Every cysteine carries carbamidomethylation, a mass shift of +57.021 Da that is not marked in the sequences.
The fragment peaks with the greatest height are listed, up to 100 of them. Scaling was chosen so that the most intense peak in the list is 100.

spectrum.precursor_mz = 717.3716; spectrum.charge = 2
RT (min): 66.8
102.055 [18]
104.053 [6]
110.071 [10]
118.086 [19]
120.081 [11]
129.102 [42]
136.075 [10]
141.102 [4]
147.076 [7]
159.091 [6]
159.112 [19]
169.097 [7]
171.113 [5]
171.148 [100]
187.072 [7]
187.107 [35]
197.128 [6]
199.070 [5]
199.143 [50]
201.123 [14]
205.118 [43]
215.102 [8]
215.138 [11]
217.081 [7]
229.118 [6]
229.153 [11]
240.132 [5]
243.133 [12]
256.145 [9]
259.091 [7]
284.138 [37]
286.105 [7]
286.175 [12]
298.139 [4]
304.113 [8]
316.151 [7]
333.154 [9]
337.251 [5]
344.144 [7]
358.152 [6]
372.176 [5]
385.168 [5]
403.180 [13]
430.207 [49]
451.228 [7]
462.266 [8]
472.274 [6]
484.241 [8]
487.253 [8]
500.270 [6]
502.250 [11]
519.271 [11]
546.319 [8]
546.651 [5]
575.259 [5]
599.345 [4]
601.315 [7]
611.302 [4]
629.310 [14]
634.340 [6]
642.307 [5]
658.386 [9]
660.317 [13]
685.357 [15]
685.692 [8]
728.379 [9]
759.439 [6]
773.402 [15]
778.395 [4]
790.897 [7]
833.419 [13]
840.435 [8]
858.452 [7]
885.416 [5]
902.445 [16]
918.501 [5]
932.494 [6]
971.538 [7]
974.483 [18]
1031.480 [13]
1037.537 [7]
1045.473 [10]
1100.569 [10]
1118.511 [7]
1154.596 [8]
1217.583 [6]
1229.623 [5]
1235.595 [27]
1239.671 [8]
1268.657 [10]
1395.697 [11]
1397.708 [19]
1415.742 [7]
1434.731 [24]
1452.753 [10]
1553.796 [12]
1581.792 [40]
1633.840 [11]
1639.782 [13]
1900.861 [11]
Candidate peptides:
- VVSSEVKEIEESV: 99%
Modified residues: none
Chemical formula: C61H104N14O25
Calculated monoisotopic mass: 1432.7297 Da
Precursor mass error: -0.7 ppm
Explained intensity: 35%
Bond coverage: 9 of 12
Residues the ladder does not order: S4-E5, K7-E8
Peak annotations:
102.055  immonium E
118.086  y1
171.148  a2
187.107  y2-H2O
199.143  b2
205.118  y2
286.105  int SSE-H2O
286.175  b3
304.113  int SSE
316.151  y3-H2O
372.176  int EIE
403.180  int VSSE
484.241  b5-H2O
500.270  int KEIE
502.250  b5
601.315  b6
833.419  y7
840.435  b8-H2O
858.452  b8
932.494  y8
971.538  b9
1100.569  b10
1217.583  y11-H2O
1229.623  b11
1235.595  y11

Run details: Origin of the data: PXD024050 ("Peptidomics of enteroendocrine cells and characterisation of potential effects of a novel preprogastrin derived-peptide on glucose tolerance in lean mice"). Material from Mus musculus was analysed. The peptides went into the measurement without being digested by a protease. The mass spectrometer used for acquisition was Q Exactive.